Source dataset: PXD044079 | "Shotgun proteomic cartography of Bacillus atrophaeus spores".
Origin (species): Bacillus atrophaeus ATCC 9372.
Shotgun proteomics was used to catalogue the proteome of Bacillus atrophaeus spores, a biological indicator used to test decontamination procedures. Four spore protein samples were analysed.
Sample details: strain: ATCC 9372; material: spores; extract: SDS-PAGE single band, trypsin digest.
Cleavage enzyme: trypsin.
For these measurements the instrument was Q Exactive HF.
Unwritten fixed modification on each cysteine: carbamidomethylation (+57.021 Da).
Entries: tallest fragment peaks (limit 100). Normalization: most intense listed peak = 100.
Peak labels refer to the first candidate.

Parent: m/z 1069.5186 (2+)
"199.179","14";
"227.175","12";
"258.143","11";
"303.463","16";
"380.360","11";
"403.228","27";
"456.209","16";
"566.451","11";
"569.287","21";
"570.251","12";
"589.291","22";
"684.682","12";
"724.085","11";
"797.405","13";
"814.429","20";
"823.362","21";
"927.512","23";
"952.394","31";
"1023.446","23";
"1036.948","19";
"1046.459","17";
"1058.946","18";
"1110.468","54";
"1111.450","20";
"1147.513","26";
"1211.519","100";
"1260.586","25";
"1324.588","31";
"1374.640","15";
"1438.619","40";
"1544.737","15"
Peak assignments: y4 403.228 | y6 +AD 589.291 | y8 +SM(+15.99) 823.362 | y9 +E 952.394 | y10 +A 1023.446 | y11 +S 1110.468 | y12 +T 1211.519 | y13 +I 1324.588 | b2 +IL 227.175 | b8 814.429 | b9 +I 927.512 | y2-17 258.143 | y12-64 1147.513 | y14-64 1374.640 | b6-18 569.287 | b8-17 797.405 | a2 199.179
Assignment: ILSESGLNITSAESM(+15.99)ADGAQK (good)
Modified residues: oxidation on M15
Monoisotopic mass: 2137.0209 Da
Matched intensity: 65%
Source protein: Succinate--CoA ligase [ADP-forming] subunit beta (sucC, A0ABN3Z9V8)
Residues: 360-380
Taxon: Bacillus atrophaeus
Residues the ladder does not order: S3-N8, S14-M15, A16-D17, G18-K21